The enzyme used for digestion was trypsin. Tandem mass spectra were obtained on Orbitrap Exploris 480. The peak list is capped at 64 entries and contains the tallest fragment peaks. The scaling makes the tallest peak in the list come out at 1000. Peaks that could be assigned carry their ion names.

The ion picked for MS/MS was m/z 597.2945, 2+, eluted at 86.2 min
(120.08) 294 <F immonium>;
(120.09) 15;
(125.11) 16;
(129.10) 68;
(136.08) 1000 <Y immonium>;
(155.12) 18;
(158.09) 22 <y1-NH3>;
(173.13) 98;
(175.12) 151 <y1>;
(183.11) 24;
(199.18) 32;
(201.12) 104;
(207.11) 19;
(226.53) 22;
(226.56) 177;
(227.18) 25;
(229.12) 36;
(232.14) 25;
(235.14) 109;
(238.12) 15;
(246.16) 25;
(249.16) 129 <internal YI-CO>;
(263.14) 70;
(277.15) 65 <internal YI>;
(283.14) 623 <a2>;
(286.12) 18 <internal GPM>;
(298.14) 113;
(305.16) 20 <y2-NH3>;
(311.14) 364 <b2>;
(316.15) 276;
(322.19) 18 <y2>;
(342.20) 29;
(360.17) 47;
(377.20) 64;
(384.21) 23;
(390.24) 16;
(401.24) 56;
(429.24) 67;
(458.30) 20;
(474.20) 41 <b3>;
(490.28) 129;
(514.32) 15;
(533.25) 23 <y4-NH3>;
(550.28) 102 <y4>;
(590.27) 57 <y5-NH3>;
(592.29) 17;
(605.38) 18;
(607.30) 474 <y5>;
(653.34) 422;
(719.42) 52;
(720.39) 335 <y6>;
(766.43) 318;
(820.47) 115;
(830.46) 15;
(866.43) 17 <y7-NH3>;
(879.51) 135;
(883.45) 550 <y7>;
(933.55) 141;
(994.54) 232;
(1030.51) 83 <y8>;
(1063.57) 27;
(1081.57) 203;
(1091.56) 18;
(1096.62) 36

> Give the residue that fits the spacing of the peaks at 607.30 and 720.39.
The residue matching the gap of 113.09 is leucine or isoleucine (L/I), residue mass 113.08.

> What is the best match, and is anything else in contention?
YFYIGPMFR (confident)
Further peaks fit a co-eluting peptide: LSDLLYIMAR [z=2] - 201.12 b2, 246.16 y2, 316.15 b3, 377.20 y3, 429.24 b4, 490.28 y4, 653.34 y5, 766.43 y6, 879.51 y7, 994.54 y8, 1081.57 y9